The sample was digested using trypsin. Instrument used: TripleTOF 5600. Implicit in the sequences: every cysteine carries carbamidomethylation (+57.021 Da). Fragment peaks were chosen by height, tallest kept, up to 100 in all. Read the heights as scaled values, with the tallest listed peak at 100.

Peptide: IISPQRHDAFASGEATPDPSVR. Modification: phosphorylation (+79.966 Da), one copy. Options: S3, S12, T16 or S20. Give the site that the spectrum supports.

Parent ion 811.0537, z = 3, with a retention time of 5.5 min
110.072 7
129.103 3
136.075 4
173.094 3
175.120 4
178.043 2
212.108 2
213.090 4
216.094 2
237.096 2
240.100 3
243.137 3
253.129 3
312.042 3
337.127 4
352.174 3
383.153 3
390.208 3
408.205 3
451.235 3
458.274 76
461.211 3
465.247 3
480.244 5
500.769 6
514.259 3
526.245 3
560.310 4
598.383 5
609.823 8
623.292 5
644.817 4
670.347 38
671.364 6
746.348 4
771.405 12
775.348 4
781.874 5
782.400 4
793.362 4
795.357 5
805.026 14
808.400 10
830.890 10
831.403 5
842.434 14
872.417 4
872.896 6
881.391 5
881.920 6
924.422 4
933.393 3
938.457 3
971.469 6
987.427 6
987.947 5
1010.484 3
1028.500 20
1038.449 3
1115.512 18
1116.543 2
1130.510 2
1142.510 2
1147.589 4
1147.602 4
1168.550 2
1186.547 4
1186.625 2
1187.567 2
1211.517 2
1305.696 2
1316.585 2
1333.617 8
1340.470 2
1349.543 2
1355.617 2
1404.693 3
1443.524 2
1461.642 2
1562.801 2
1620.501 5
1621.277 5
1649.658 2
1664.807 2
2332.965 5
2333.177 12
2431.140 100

Ion(s) b10 2+ at 623.292, y11 at 1115.512 and y13 at 1333.617: match for S3, no match for S12. The fragment evidence, y8 at 842.434, y10 at 1028.500 and y11 at 1115.512, agrees with S3 but not with T16. Localization to S3 is in line with y4 at 458.274, y6 at 670.347 and y10 at 1028.500; localization to S20 is not. The site turns out to be S3: IIS[+79.9663]PQRHDAFASGEATPDPSVR.

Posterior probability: 99%
Peak identities: 2431.140 prec; 458.274 y4; 670.347 y6; 1028.500 y10; 1115.512 y11; 842.434 y8; 771.405 y7; 830.890 b15 2+; 609.823 b11-H3PO4 2+; 1333.617 y13; 110.072 imm H; 971.469 y9; 987.427 b18 2+; 500.769 b9-H3PO4 2+; 872.896 b16-NH3 2+; 881.391 b16 2+; 795.357 b14 2+; 623.292 b10 2+; 781.874 b15-H3PO4 2+; 1147.602 b10-H3PO4; 175.120 y1; 1186.547 y12; 465.247 b8-H3PO4 2+; 1404.693 y14; 938.457 b18-H3PO4 2+; 1010.484 y10-H2O; 1168.550 y12-H2O; 1562.801 b15-H3PO4